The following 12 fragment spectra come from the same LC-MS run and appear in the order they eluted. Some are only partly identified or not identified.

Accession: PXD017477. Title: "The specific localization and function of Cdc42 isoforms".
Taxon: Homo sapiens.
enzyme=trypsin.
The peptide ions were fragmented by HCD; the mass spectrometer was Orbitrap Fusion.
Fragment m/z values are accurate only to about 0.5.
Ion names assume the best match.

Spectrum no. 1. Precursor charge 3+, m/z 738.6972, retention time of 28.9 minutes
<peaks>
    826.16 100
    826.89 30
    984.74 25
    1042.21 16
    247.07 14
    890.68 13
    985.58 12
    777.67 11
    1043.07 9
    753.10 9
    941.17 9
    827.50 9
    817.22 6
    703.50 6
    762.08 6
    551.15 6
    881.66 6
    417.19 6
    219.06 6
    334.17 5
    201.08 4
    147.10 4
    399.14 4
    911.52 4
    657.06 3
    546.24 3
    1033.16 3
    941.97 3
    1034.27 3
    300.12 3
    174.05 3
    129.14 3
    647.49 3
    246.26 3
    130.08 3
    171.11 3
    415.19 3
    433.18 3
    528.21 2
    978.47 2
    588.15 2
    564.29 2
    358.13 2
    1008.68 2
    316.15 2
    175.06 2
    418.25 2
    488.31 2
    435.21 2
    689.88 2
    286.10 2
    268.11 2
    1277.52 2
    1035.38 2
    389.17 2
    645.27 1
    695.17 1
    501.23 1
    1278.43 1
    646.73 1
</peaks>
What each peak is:
147.10 y1 +K
246.26 y2 +V
488.31 y4 +EI
647.49 y10(2+)
777.67 y12(2+) +PY
826.16 y13(2+) +P
551.15 y13(3+)
890.68 y14(2+) +E
941.17 y15(2+) +T
984.74 y16(2+) +S
1042.21 y17(2+) +D
247.07 b2 +MD
334.17 b3 +S
435.21 b4 +T
564.29 b5 +E
129.14 y1-H2O
1033.16 y17-H2O(2+)
316.15 b3-H2O
417.19 b4-H2O
546.24 b5-H2O
219.06 a2
418.25 b4-H2O iso1
Hits:
#1 MDSTEPPYSQKR(+14.02)YEEIVK (confidence 0.55)
#2 MDSTEPPYSQK(+14.02)RYEEIVK (confidence 0.30)
#3 none of these (confidence 0.15)

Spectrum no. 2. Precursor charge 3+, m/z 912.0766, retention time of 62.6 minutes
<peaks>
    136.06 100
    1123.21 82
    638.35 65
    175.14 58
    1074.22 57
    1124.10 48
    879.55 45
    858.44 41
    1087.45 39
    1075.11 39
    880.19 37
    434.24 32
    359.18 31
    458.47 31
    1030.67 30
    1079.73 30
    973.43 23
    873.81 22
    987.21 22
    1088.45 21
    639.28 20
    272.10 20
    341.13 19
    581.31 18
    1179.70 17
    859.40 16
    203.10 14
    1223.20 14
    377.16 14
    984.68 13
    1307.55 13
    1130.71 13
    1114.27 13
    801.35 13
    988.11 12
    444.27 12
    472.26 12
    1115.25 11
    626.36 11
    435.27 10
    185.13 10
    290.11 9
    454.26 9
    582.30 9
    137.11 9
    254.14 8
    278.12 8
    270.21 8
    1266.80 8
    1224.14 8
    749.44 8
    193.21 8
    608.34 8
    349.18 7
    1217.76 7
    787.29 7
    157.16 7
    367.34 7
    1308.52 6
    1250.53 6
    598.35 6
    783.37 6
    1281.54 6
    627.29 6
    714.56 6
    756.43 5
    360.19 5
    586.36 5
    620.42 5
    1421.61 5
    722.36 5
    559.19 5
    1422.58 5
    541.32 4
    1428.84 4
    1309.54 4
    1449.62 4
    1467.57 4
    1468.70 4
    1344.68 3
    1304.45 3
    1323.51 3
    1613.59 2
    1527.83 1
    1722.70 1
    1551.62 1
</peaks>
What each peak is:
175.14 y1 +R
444.27 y4 +GPD
458.47 y8(2+)
1722.70 y14
984.68 y17(2+) +TSG
1079.73 y19(2+) +SC
1123.21 y20(2+) +S
1179.70 y21(2+) +L
1266.80 y23(2+) +SS
873.81 y24(3+) +S
203.10 b2 +DS
377.16 b4 +SS
157.16 y1-H2O
801.35 y7-NH3
756.43 y13-H3PO4(2+)
987.21 y18-H3PO4(2+)
1030.67 y19-H3PO4(2+)
1074.22 y20-H3PO4(2+)
1114.27 y20-H2O(2+)
1130.71 y21-H3PO4(2+)
1217.76 y23-H3PO4(2+)
185.13 b2-H2O
359.18 b4-H2O
472.26 b5-H2O
559.19 b6-H2O
349.18 a4
272.10 b3-H2O or y2-H2O
290.11 y2 or b3
1223.20 b23(2+) or y22(2+)
879.55 precursor-H3PO4(3+)
360.19 b4-H2O iso1
Hits:
#1 DSSSLSSCTSGILEERS[+79.9663]PAFRGPDR (confidence 0.80)
#2 none of these (confidence 0.20)

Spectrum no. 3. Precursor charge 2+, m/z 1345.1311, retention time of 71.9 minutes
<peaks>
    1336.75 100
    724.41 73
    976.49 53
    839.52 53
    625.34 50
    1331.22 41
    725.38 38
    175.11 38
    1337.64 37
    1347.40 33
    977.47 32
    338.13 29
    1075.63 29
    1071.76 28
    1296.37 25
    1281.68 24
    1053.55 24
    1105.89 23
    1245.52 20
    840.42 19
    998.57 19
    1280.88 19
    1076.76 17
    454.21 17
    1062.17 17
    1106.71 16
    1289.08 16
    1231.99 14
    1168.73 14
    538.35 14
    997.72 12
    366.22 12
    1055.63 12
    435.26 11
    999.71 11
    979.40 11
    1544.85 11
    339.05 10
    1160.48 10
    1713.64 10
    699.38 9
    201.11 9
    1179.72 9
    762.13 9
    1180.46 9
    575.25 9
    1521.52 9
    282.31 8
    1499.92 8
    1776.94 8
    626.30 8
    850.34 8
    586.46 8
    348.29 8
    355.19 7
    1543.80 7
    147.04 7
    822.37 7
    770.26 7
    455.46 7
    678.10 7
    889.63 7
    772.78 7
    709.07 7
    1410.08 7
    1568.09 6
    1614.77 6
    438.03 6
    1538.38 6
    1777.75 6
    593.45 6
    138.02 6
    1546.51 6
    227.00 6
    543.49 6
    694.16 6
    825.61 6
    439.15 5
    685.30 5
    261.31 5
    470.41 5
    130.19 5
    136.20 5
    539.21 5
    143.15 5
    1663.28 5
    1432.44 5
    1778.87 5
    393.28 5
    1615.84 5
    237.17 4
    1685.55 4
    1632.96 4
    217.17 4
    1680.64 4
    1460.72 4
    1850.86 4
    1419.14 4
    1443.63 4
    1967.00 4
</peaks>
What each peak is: no ion series assigned
Hits: unknown

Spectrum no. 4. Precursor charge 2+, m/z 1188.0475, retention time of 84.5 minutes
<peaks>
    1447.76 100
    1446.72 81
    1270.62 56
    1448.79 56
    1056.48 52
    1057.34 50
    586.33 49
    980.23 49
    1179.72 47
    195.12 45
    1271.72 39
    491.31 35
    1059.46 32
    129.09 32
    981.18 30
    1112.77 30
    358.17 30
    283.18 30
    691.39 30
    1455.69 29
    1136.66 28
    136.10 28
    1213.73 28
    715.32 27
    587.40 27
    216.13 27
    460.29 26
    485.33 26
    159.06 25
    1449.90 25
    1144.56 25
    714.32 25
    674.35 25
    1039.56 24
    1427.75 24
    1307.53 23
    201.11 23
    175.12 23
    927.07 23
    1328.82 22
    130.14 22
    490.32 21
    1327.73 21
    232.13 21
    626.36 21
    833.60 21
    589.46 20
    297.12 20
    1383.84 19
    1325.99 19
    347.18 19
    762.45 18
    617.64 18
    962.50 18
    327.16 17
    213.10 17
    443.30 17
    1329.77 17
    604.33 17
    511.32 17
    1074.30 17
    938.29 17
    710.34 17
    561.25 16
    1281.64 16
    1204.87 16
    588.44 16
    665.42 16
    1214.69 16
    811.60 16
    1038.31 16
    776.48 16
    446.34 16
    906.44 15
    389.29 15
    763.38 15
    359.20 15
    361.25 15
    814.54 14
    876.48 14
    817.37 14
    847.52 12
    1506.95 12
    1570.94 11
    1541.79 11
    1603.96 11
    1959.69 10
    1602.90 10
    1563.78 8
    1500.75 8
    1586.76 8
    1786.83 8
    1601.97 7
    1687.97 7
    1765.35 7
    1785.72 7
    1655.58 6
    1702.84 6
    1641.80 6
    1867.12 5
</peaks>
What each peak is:
175.12 y1 +R
232.13 y2 +G
347.18 y3 +D
491.31 y5 +GS
604.33 y6 +L
691.39 y7 +S
762.45 y8 +A
962.50 y10 +SI
1059.46 y11 +P
1213.73 y13 +PG
1270.62 y14 +G
1455.69 y16 +GQ
1641.80 y17 +W
1785.72 y19 +GS
361.25 b3 +WCA
490.32 b4 +E
589.46 b5 +V
586.33 y6-H2O
674.35 y7-NH3
1867.12 y20-H2O
715.32 b7-H2O
1144.56 b11-NH3
561.25 a5
1655.58 a17
1214.69 y13 iso1
1271.72 y14 iso1
1786.83 y19 iso1
Hits:
#1 WCAEVGSWGQGPGPSIASLGSDGR with an M+1 precursor (confidence 0.90)

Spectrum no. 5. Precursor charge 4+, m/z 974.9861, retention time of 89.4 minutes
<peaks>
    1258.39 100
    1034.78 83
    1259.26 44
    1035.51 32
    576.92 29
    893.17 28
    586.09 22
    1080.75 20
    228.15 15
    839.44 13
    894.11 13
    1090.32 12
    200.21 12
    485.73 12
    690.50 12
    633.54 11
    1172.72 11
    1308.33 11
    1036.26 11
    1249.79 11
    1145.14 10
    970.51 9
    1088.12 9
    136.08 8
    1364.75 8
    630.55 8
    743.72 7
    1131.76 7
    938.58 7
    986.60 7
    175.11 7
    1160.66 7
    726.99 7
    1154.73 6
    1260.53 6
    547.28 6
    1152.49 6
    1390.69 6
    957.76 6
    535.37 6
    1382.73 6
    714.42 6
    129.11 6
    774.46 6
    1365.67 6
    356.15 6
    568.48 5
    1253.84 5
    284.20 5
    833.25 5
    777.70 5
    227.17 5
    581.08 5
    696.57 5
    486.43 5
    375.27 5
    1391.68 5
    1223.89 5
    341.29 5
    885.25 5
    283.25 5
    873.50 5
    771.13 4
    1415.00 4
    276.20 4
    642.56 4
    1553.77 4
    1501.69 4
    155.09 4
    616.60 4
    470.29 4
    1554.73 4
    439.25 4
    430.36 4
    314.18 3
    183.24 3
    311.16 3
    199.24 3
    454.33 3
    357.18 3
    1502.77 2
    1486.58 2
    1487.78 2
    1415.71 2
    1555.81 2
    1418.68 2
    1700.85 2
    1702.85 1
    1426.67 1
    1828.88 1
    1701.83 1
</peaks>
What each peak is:
175.11 y1 +R
938.58 y7
771.13 y13(2+)
893.17 y15(2+) +PF
957.76 y16(2+) +E
1034.78 y18(2+) +PG
1253.84 y21(2+) +YFQ
228.15 b2 +LN
341.29 b3 +L
454.33 b4 +L
1160.66 b10
630.55 b11(2+) +V
1390.69 b12 +M
1553.77 b13 +Y
1700.85 b14 +F
1828.88 b15 +Q
1364.75 b24(2+)
314.18 y2-NH3
1035.51 y8-H2O
200.21 a2
970.51 precursor-H2O(4+)
136.08 immonium Y
1391.68 b12 iso1
1554.73 b13 iso1
1701.83 b14 iso1
Hits:
#1 LNLLQSHPQEVMYFQPGEPFGSVEDDHIPFLRR with an M+1 precursor (confidence 0.85)
#2 none of these (confidence 0.15)

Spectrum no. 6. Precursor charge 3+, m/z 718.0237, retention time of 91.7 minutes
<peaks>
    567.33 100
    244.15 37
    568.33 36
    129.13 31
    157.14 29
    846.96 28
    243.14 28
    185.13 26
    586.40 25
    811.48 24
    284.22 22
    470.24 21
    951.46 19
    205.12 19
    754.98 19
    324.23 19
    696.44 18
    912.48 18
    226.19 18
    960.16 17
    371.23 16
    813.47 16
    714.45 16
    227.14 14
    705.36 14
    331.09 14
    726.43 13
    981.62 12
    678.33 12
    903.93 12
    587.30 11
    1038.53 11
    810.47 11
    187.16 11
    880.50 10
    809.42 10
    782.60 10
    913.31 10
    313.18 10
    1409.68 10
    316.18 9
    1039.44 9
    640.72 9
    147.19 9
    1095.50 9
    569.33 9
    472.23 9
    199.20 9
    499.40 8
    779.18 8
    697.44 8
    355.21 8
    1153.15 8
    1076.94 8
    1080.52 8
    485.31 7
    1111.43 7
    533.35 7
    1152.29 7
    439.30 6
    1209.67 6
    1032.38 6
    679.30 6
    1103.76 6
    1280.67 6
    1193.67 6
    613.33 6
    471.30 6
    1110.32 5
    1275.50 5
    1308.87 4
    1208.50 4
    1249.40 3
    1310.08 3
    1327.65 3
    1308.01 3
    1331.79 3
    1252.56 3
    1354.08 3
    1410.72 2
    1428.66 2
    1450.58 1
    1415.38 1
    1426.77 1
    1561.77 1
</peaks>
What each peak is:
147.19 y1 +K
533.35 y5
951.46 y8 +YVR
1080.52 y9 +E
1193.67 y10 +L
1280.67 y11 +S
640.72 y11(2+)
1409.68 y12 +E
705.36 y12(2+)
754.98 y13(2+) +V
811.48 y14(2+) +L
846.96 y15(2+) +A
185.13 b2 +D(-18.01)S
313.18 b3 +Q
810.47 b14(2+)
960.16 b17(2+) +GEI
129.13 y1-H2O
696.44 y12-H2O(2+)
726.43 b7-NH3
157.14 a2 or b3(2+)
1410.72 y12 iso1
Hits:
#1 D(-18.01)SQM(+15.99)ALVESLEYVRGEISK (confidence 0.55)
#2 DS(-18.01)QM(+15.99)ALVESLEYVRGEISK (confidence 0.35)

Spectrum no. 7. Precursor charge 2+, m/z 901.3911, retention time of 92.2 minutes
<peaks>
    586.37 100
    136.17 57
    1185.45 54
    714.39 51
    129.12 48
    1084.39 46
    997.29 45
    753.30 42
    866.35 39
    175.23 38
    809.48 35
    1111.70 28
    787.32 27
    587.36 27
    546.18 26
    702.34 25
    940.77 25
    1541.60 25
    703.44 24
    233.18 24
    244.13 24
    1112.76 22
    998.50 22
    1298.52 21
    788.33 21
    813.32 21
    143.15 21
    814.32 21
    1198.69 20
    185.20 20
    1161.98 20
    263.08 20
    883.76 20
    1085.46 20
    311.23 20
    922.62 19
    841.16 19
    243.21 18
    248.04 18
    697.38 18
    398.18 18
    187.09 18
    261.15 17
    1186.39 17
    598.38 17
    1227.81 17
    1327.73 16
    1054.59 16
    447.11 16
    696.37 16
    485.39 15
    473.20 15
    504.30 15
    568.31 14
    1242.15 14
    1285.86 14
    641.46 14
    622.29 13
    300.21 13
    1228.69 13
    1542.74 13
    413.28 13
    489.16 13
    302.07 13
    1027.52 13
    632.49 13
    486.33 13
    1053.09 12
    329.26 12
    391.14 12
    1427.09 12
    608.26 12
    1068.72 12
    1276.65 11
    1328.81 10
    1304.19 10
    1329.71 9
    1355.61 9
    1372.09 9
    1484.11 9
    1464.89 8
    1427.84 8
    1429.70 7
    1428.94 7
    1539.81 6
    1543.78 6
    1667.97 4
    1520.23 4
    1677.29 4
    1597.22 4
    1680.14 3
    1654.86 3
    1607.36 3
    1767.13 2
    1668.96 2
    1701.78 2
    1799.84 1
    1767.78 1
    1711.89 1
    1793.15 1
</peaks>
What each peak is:
175.23 y1 +R
753.30 y6
866.35 y7 +I
997.29 y8 +M
1084.39 y9 +S
1185.45 y10 +T
1298.52 y11 +L
714.39 y12(2+) +E
1541.60 y14 +GG
261.15 b2 +IF
504.30 b5 +GGE
243.21 b2-H2O
300.21 b3-H2O
787.32 b8-H2O
233.18 a2
1085.46 y9 iso1
1186.39 y10 iso1
1542.74 y14 iso1
Hits:
#1 IFGGELTSMIM[+15.9949]CD[-18.0106]QCR (confidence 0.35)
#2 none of these (confidence 0.65)

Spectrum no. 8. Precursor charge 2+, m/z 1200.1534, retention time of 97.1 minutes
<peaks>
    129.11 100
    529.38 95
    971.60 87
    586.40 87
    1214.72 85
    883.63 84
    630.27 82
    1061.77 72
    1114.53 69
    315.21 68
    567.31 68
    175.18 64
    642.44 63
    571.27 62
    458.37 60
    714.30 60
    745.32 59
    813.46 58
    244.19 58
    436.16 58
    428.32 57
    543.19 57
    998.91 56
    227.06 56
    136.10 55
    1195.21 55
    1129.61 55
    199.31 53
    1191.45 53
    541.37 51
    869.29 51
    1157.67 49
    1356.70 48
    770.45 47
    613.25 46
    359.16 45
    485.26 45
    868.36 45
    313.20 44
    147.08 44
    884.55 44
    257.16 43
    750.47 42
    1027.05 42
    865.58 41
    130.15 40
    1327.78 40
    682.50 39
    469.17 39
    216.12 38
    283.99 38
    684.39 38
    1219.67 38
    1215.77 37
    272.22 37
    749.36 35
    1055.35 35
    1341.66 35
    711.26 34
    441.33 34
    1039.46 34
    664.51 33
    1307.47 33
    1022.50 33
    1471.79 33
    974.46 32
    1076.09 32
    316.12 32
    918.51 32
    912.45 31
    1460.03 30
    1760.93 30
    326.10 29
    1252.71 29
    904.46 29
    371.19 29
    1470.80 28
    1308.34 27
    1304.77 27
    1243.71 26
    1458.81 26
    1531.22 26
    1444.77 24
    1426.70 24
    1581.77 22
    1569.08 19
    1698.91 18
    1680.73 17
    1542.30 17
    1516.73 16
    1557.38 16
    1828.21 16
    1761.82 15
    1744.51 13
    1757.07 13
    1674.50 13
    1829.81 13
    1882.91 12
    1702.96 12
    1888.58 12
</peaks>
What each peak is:
147.08 y1 +K
359.16 y3 +LV
529.38 y5 +GL
642.44 y6 +I
770.45 y7 +K
883.63 y8 +I
1129.61 y10 +MD
1356.70 y12 +NL
1698.91 y15 +NDL
1828.21 y16 +E
571.27 b5
129.11 y1-H2O
865.58 y8-H2O
1252.71 b11-NH3
884.55 y8 iso1
Hits:
#1 SNQQLENDLNLMDIKIGLLVK with an M+1 precursor (confidence 0.85)
#2 SNQQLENDLN(+0.98)LMDIKIGLLVK (confidence 0.10)

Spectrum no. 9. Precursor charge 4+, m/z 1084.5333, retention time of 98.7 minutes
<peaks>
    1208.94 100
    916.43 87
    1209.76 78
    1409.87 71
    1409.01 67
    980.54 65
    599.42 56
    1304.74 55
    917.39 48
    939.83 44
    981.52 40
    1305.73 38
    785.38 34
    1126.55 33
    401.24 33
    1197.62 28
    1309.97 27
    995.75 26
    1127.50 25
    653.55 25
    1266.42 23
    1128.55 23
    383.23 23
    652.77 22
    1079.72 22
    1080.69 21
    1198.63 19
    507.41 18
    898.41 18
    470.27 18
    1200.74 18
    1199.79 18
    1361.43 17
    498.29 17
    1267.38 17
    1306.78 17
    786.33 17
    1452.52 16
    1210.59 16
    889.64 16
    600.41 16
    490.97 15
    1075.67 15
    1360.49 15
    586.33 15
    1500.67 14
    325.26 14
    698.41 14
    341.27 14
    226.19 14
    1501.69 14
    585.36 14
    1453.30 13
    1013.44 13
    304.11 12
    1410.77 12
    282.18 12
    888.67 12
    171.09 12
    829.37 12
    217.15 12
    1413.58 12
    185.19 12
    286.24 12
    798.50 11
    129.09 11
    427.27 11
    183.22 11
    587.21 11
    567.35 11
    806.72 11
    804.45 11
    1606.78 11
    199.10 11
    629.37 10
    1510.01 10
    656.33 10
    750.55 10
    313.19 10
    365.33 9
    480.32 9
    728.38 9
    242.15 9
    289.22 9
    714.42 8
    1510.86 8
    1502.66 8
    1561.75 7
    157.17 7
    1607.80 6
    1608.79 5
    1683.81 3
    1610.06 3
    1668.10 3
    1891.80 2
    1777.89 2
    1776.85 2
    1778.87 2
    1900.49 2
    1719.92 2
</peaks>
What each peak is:
599.42 y5
980.54 y8 +PFH
490.97 y8(2+)
1079.72 y9 +V
1304.74 y11 +PQ
1606.78 y14 +SSQ
1719.92 y15 +I
995.75 y18(2+) +VNG
1208.94 y22(2+)
1266.42 y23(2+) +D
1309.97 y24(2+) +S
1360.49 y25(2+) +T
185.19 b2 +SP
242.15 b3 +G
341.27 b4 +V
470.27 b5 +E
656.33 b6 +W
785.38 b7 +E
916.43 b8 +M
1013.44 b9 +P
1126.55 b10 +L
1197.62 b11 +A
1413.58 b13 +TD
1500.67 b14 +S
129.09 y1-H2O
898.41 b8-H2O
1668.10 b32-H2O(2+)
157.17 a2
313.19 a4
600.41 y5 iso1
786.33 b7 iso1
917.39 b8 iso1
981.52 y8 iso1
1127.50 b10 iso1
1198.63 b11 iso1
1305.73 y11 iso1
1501.69 b14 iso1
1607.80 y14 iso1
Hits:
#1 SPGVEWEMPLATDSP(+15.99)TSDPTEVVNGISSQPQVPFHPNLQK with an M+3 precursor (confidence 0.70)
#2 SPGVEWEM(+15.99)PLATDSPTSDPTEVVN(+0.98)GISSQPQVPFHPNLQK with an M+2 precursor (confidence 0.05)
#3 SPGVEWEM(+15.99)PLATDSPTSDPTEVVNGISSQPQVPFHPNLQK with an M+3 precursor (confidence 0.05)
#4 none of these (confidence 0.20)

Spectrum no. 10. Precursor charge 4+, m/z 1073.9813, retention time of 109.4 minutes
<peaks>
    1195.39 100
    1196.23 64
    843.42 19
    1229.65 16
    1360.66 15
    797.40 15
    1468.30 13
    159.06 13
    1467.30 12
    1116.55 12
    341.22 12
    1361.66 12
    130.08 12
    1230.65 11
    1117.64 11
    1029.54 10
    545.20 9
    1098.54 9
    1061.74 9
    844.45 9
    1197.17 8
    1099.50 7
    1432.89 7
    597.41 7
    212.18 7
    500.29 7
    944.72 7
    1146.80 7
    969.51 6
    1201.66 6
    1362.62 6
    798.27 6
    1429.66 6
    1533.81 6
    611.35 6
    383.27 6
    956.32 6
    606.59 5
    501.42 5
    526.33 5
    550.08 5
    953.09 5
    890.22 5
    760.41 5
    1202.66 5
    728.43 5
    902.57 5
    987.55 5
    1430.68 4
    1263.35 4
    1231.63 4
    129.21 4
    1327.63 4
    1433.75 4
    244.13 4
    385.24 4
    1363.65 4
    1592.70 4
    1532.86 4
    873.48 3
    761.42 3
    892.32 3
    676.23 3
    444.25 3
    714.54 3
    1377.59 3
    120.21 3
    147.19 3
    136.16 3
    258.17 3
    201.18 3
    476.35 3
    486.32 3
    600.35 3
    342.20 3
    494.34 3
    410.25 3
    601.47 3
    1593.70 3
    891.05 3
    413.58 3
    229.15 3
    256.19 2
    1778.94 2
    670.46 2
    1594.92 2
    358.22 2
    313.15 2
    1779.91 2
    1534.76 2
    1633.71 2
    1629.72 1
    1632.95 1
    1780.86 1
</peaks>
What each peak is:
147.19 y1 +K
526.33 y4 +SYE
597.41 y5 +A
760.41 y6 +Y
873.48 y7 +L
1592.70 y13
1778.94 y14 +W
1061.74 y17(2+) +DEV
1146.80 y19(2+) +GL
1195.39 y20(2+) +P
1532.86 y26(2+)
256.19 b2 +RV
385.24 b3 +E
486.32 b4 +T
600.35 b5 +N
728.43 b6 +Q
843.42 b7 +D
1029.54 b8 +W
1116.55 b9 +S
1229.65 b10 +L
953.09 b16(2+)
130.08 y1-NH3
258.17 y2-H2O
1098.54 b9-H2O
1201.66 a10
120.21 immonium F
136.16 immonium Y
159.06 immonium W
844.45 b7 iso1
1230.65 b10 iso1
1593.70 y13 iso1
1779.91 y14 iso1
Hits:
#1 RVETNQDWSLM[+15.9949]CPNE[-18.0106]CPGLDEVWGEEFEKLYASYEK (confidence 0.30)
#2 none of these (confidence 0.70)

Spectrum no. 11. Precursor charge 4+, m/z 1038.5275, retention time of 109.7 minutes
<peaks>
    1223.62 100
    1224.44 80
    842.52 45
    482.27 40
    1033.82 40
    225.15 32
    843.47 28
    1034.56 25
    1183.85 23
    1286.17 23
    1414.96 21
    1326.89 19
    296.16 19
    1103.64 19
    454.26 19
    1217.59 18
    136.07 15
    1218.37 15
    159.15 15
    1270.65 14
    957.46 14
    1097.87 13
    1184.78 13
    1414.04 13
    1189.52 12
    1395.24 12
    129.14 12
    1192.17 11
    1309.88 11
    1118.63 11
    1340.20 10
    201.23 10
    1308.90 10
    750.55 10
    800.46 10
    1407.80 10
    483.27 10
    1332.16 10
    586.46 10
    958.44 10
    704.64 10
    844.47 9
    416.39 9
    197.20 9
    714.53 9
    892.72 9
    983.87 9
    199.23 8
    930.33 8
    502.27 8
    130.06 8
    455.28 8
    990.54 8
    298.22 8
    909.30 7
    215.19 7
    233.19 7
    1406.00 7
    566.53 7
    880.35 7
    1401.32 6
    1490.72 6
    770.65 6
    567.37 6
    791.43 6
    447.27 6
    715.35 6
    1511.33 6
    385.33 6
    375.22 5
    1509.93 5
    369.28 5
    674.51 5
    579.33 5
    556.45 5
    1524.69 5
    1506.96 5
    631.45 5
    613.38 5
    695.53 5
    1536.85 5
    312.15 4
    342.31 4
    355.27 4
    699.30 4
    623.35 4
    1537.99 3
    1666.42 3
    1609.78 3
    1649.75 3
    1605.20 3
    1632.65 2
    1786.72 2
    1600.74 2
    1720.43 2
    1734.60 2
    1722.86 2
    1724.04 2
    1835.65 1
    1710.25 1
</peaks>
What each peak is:
447.27 y4
674.51 y6 +QV
842.52 y8 +PA
957.46 y9 +D
1270.65 y12 +SLL
1407.80 y13 +H
704.64 y13(2+)
1536.85 y14 +E
1722.86 y15 +W
1183.85 y22(2+)
930.33 y26(3+)
1509.93 y28(2+) +MV
1223.62 y34(3+)
225.15 b2 +HS
296.16 b3 +A
482.27 b4 +W
579.33 b5 +P
502.27 b9(2+)
566.53 b10(2+) +Q
800.46 b14(2+)
892.72 b16(2+) +LA
215.19 y2-NH3
197.20 a2
454.26 a4
1103.64 a10 or b30(3+)
1033.82 precursor-H2O(4+)
159.15 immonium W
483.27 b4 iso1
843.47 y8 iso1
958.44 y9 iso1
1537.99 y14 iso1
1724.04 y15 iso1
Hits:
#1 HSAWPPTLLQMVHTLASNGANSIWEHSLLDPAQVQSGR with an M+2 precursor (confidence 0.80)
#2 HSAWPPTLLQMVHTLASN(+0.98)GANSIWEHSLLDPAQVQSGR with an M+1 precursor (confidence 0.15)

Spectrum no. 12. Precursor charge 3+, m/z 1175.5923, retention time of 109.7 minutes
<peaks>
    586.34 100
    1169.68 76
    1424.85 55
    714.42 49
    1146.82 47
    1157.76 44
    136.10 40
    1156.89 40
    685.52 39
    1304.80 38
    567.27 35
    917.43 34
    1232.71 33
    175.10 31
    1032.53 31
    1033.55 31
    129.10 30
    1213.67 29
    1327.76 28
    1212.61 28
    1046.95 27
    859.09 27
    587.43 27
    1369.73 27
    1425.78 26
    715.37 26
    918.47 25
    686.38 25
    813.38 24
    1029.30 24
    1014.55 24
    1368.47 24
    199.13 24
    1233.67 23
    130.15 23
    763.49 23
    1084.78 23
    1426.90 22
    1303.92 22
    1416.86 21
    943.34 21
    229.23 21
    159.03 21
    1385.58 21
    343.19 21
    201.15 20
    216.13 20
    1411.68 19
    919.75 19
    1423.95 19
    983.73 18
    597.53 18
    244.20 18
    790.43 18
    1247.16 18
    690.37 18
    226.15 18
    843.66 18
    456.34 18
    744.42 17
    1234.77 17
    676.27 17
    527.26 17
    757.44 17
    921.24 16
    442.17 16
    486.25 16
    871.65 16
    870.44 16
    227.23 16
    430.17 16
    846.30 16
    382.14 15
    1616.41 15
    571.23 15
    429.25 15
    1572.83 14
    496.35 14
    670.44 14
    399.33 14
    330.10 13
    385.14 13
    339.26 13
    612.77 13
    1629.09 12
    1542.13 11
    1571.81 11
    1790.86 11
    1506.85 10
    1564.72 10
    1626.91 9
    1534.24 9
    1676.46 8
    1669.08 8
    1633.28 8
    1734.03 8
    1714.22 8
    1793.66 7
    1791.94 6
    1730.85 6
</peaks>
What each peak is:
175.10 y1 +R
690.37 y6
917.43 y8 +QV
1032.53 y9 +D
1232.71 y11 +TV
1369.73 y12 +H
685.52 y12(2+)
763.49 y14(2+) +GV
871.65 y16(2+) +SE
1156.89 y21(2+)
1534.24 y28(2+)
1626.91 y30(2+) +DA
1734.03 y32(2+) +TL
571.23 b6
1212.61 b12
1146.82 b22(2+)
1368.47 b26(2+)
343.19 y3-H2O
1014.55 y9-H2O
1411.68 y26-H2O(2+)
244.20 a3
918.47 y8 iso1
1233.67 y11 iso1
Hits:
#1 GTLDALLAGERDPWTVSSEGVHTVDQVLSEVSR with an M+1 precursor (confidence 0.50)
#2 none of these (confidence 0.50)